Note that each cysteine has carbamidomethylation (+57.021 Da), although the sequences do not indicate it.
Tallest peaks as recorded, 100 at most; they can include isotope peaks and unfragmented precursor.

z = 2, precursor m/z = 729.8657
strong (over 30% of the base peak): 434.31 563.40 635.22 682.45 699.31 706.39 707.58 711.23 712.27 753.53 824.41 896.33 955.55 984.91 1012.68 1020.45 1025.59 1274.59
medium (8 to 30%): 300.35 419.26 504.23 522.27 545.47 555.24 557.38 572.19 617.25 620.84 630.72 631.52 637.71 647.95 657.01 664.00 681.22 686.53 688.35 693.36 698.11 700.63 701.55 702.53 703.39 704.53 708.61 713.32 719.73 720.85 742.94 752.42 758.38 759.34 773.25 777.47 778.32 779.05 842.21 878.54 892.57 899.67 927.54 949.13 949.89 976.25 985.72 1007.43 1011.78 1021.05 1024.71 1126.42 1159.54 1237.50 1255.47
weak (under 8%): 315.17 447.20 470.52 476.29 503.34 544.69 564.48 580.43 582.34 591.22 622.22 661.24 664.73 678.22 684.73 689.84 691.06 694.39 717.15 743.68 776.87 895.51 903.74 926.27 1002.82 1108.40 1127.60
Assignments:
682.45: y6
753.53: y7 +A
824.41: y8 +A
955.55: y9 +M
1012.68: y10 +G
1159.54: y11 +F
580.43: y11++
1274.59: y12 +D
300.35: b3 +IAD
447.20: b4 +F
504.23: b5 +G
635.22: b6 +M
706.39: b7 +A
777.47: b8 +A
617.25: b6-H2O
688.35: b7-H2O
419.26: a4
476.29: a5
720.85: prec-H2O++
778.32: b8 isotope
Sequence: IADFGMAALETEGK(+6.02)
Probability: 99%
Precursor mass error: +0.1 ppm
Share of listed intensity explained: 35%
Backbone bonds with an ion: 7 of 13
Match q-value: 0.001
Protein: Serine/threonine-protein kinase GIN4 (GIN4, Q12263)
Protein's organism: Saccharomyces cerevisiae

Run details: The sample material stems from Saccharomyces cerevisiae. The sample: material: mother cells; treatment: alpha-factor synchronization; time: one cell cycle after G1 release; fraction: fraction 2. enzyme=trypsin. The mass spectrometer used for acquisition was LTQ Orbitrap. The fragment scans are low resolution (about ±0.5 m/z).